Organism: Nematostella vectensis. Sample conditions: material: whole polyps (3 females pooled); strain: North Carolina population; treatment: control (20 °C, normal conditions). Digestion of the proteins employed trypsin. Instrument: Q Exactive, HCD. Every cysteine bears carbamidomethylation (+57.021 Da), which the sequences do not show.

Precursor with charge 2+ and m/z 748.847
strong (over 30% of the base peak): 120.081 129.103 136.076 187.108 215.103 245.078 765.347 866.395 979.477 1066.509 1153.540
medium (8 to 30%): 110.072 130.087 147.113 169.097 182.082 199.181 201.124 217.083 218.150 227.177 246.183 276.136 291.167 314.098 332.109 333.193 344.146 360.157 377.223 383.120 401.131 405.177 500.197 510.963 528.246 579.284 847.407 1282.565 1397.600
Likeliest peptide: VDESSLTGESDMVK
Confidence: 99%
Monoisotopic mass: 1495.6712 Da; Cleavages seen: 10 of 13; Organism: Nematostella vectensis; Order taken from the database: V1-D2, G8-E9, S10-D11
Annotation: y1 at 147.11 | y2 at 246.18 | y3 at 377.22 | y5 at 579.28 | y7 at 765.35 | y8 at 866.40 | y9 at 979.48 | y10 at 1066.51 | y11 at 1153.54 | b2 at 215.10 | b3 at 344.15 | y1-H2O at 129.10 | y1-NH3 at 130.09 | b5-H2O at 500.20 | a2 at 187.11 | internal SL at 201.12 | internal ES at 217.08 | internal DE at 245.08 | internal DES-H2O at 314.10 | internal DES at 332.11